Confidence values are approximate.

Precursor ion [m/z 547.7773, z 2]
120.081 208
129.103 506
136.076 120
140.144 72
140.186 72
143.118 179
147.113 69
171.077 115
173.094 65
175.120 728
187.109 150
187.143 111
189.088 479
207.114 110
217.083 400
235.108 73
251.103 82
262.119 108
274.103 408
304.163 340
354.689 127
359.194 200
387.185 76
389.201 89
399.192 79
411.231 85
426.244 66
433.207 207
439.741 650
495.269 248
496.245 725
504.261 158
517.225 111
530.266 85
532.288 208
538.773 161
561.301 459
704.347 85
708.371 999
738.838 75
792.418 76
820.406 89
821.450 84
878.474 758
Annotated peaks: 175.12 y1 +R | 304.16 y2 +E | 433.21 y3 +E | 561.30 y4 +K | 708.37 y5 +F | 354.69 y5(2+) | 821.45 y6 +L | 411.23 y6(2+) | 878.47 y7 +G | 439.74 y7(2+) | 504.26 y8(2+) +E | 217.08 b2 +SE | 274.10 b3 +G | 387.19 b4 +L | 189.09 a2 | 359.19 a4 | 538.77 precursor-H2O(2+) | 120.08 immonium F
Peptide candidates:
1. SEGLFKEER - near certain
Mods: none; Calculated mass: 1093.5404 Da; Precursor mass error: -0.3 ppm; Bond coverage: 8 of 8; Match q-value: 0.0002; Precursor neutral mass: 1093.540 Da

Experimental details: The protein sample was treated with trypsin for digestion. Peptides were fragmented with HCD and the spectra were recorded on LTQ Orbitrap Elite.